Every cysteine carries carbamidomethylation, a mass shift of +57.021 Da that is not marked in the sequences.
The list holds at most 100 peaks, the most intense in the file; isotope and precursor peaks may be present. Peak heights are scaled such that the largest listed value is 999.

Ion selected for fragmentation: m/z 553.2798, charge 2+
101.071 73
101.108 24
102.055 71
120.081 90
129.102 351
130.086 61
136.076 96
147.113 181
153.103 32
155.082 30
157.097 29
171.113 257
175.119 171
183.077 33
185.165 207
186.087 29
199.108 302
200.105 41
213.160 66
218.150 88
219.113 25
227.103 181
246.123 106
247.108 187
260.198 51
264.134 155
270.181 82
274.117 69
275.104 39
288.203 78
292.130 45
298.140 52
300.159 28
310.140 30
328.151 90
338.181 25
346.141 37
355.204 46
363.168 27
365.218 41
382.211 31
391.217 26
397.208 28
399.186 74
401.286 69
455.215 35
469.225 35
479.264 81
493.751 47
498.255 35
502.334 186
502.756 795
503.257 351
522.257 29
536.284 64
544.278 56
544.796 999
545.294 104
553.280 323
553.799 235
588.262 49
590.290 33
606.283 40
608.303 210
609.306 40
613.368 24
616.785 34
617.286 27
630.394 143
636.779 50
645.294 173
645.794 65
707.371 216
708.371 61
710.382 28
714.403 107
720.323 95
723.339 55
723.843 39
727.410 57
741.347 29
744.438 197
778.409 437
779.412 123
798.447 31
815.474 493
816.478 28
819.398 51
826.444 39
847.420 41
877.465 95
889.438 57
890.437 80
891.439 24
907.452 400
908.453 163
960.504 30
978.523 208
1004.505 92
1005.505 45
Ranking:
* TPEAVENFAK, 99%
Modified residues: none
Mass error: -0.1 ppm
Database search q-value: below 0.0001
From protein: N5-carboxyaminoimidazole ribonucleotide mutase (purE, A0A412Y7R3)
Residues: 42-51
Protein's organism: Bacteroides intestinalis
Measured neutral mass: 1104.545 Da
Residues whose order the peaks leave open: none
Peak identities: 101.108 K immonium | 102.055 E immonium | 120.081 F immonium | 129.102 y1-H2O | 130.086 y1-NH3 | 147.113 y1 | 171.113 a2 | 199.108 b2 | 218.150 y2 | 298.140 int PEA | 310.140 b3-H2O | 328.151 b3 | 365.218 y3 | 397.208 int PEAV | 399.186 b4 | 479.264 y4 | 493.751 y9-H2O 2+ | 498.255 b5 | 502.756 y9 2+ | 503.257 y9 2+ isotope | 544.278 prec-H2O 2+ | 553.280 prec 2+ | 590.290 y5-H2O | 608.303 y5 | 609.306 y5 isotope | 707.371 y6 | 708.371 y6 isotope | 741.347 b7 | 778.409 y7 | 779.412 y7 isotope | 889.438 y8-H2O | 907.452 y8 | 908.453 y8 isotope | 1004.505 y9 | 1005.505 y9 isotope
Probable second peptide in the scan: QYANQTLLR (2+, m/z 553.80): 175.119 y1 | 288.203 y2 | 292.130 b2 | 363.168 b3 | 401.286 y3 | 502.334 y4 | 630.394 y5 | 744.438 y6 | 815.474 y7 | 819.398 b7

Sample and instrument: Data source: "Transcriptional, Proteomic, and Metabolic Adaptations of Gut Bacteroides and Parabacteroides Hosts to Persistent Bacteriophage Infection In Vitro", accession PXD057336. Proteins were digested with trypsin. Which instrument and fragmentation? Orbitrap Exploris 480 and HCD.